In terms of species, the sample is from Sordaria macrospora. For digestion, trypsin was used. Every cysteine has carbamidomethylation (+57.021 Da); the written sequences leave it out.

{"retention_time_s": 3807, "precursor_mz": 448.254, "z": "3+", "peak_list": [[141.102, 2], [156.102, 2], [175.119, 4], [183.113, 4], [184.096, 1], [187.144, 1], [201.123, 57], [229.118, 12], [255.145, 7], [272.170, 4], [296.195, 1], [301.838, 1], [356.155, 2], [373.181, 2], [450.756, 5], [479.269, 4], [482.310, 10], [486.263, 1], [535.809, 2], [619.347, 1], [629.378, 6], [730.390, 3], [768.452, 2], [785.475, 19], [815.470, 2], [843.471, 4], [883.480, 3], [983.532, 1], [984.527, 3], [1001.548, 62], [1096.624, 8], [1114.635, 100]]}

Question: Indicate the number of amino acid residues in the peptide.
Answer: Peptide length = 11 residues.

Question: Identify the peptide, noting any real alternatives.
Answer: DLITDRFPLPR (0.99)

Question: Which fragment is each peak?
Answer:
y1: 175.119
a2: 201.123
b2: 229.118
y2-17: 255.145
y2: 272.170
int(TDR): 373.181
y7^2: 450.756
y4: 482.310
int(ITDR): 486.263
y5: 629.378
y6-17: 768.452
y6: 785.475
y7-17: 883.480
y8-18: 983.532
y8-17: 984.527
y8: 1001.548
y9-18: 1096.624
y9: 1114.635

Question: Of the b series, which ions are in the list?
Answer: b2.

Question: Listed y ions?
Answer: y1, y2, y4, y5, y6, y7, y8 and y9.

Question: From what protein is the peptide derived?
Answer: Protein transport protein SEC23 (SMACR_04008, A0A8S8ZPE0), residues 700 to 710.